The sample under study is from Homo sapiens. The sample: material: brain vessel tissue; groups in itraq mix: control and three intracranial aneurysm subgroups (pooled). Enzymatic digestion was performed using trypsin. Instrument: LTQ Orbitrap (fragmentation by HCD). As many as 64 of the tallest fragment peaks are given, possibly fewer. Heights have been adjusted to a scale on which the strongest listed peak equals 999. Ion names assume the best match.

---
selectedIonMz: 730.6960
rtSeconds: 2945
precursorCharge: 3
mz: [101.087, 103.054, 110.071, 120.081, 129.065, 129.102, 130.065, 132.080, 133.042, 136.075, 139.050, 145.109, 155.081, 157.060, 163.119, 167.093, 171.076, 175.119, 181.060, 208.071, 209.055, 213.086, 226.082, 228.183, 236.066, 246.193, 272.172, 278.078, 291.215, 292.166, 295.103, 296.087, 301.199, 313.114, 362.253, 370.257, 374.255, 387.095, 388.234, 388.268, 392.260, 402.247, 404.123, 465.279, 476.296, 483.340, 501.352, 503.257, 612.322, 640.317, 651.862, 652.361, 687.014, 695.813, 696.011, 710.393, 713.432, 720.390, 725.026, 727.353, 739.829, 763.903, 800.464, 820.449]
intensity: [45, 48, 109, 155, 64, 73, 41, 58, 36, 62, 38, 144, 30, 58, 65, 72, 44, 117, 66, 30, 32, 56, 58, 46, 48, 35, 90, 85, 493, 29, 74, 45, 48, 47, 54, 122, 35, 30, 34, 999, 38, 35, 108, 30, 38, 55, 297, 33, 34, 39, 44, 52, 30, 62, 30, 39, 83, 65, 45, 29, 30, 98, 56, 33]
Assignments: {"291.215": "y1", "388.268": "y2", "501.352": "y3", "713.432": "y5", "800.464": "y6", "651.862": "y9^2+", "720.390": "y10^2+", "763.903": "y11^2+", "820.449": "y12^2+", "404.123": "b3", "695.813": "b10^2+", "370.257": "y2-H2O", "483.340": "y3-H2O", "226.082": "b2-H2O", "387.095": "b3-NH3", "725.026": "parent-NH3^3+", "213.086": "PD internal", "388.234": "K[iTRAQ4plex]D internal", "503.257": "K[iTRAQ4plex]DD internal", "612.322": "SHK[iTRAQ4plex]D internal", "640.317": "HK[iTRAQ4plex]DD internal", "110.071": "immonium H", "120.081": "immonium F", "133.042": "immonium C(cam)", "145.109": "whole tag", "652.361": "y9^2+ M+1"}
Hits: {"NEC[Carbamidomethyl]FLSHK[iTRAQ4plex]DDSPDLPK[iTRAQ4plex]": 0.99}
PTMs: carbamidomethylation on C3, an iTRAQ 4-plex tag on K8 and an iTRAQ 4-plex tag on K16
Precursor mass error: -0.2 ppm
Bonds covered: 10 of 15
Species: Bos taurus
Precursor neutral mass: 2189.066 Da
Order not fixed by the main ion series: N1-C3, K8-D10, P12-D13